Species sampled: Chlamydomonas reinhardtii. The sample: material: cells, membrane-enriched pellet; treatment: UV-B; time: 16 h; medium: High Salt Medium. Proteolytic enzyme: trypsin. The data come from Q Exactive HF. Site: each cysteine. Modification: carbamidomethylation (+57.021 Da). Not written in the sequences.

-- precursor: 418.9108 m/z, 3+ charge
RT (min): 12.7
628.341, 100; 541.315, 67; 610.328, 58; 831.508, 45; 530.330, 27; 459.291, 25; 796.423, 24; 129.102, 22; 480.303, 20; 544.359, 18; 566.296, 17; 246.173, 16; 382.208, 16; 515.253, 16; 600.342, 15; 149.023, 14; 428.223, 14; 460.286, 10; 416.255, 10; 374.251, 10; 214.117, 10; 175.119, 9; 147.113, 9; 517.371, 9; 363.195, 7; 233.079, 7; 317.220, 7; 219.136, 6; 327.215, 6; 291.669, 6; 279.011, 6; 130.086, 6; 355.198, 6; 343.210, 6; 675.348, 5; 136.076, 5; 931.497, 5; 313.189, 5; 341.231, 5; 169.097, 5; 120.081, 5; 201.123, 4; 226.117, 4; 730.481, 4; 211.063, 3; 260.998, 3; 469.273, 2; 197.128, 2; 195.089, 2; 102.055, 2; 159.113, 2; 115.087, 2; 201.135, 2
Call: LGRVDSPAAAAVK
How sure: 99%
Mods: none
Elemental formula: C54H95N17O17
Explained intensity: 60%
Cleavages seen: 7 of 12
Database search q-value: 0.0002
Source protein: Plant heme peroxidase family profile domain-containing protein (CHLRE_05g233900v5, A8JG56)
Location: 217-229
Ion assignments: 129.10 y1-H2O, 130.09 y1-NH3, 147.11 y1, 159.11 y3++, 169.10 internal PA, 214.12 internal AAA, 313.19 internal AAAV, 317.22 y3, 327.22 b3, 363.20 b7++, 382.21 internal PAAAA, 428.22 internal GRVD, 459.29 y5, 530.33 y6, 541.32 b5, 600.34 a6, 610.33 b6-H2O, 628.34 b6, 796.42 b8